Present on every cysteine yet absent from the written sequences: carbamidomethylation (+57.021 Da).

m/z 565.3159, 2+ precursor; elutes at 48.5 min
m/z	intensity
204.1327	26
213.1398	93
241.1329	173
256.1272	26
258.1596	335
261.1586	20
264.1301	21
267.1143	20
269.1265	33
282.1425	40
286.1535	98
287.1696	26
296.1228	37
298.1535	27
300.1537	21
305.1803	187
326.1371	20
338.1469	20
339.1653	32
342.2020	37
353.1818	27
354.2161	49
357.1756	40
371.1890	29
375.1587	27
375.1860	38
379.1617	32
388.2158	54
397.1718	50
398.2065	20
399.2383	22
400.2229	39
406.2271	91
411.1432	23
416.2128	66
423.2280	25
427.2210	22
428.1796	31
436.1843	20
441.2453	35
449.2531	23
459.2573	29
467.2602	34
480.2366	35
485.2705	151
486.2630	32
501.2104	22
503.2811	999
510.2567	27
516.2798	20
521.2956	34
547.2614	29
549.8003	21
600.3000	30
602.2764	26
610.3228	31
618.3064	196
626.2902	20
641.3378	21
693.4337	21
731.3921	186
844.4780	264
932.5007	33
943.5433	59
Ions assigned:
| m/z | ion |
|---|---|
| 204.1327 | y2 |
| 258.1596 | a2 |
| 282.1425 | internal PTT-H2O |
| 286.1535 | b2 |
| 287.1696 | y3-H2O |
| 300.1537 | internal PTT |
| 305.1803 | y3 |
| 342.2020 | internal ILD |
| 357.1756 | internal PTTG |
| 388.2158 | y4-H2O |
| 399.2383 | b3 |
| 406.2271 | y4 |
| 485.2705 | y5-H2O |
| 503.2811 | y5 |
| 600.3000 | y6-H2O |
| 618.3064 | y6 |
| 731.3921 | y7 |
| 844.4780 | y8 |
| 943.5433 | y9 |
Call: WVILDPTTGK
Assignment confidence: 0.99
Next best: none close
Formula: C53H84N12O15
Monoisotopic mass: 1128.6179 Da
Mass error: -0.6 ppm
Explained intensity: 65%
Bonds covered: 8 of 9
Order not shown by the fragments: G9-K10

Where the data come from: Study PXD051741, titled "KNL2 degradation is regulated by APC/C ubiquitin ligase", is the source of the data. Organism: Arabidopsis thaliana. Protease for the digest: trypsin. Spectrometer: maXis.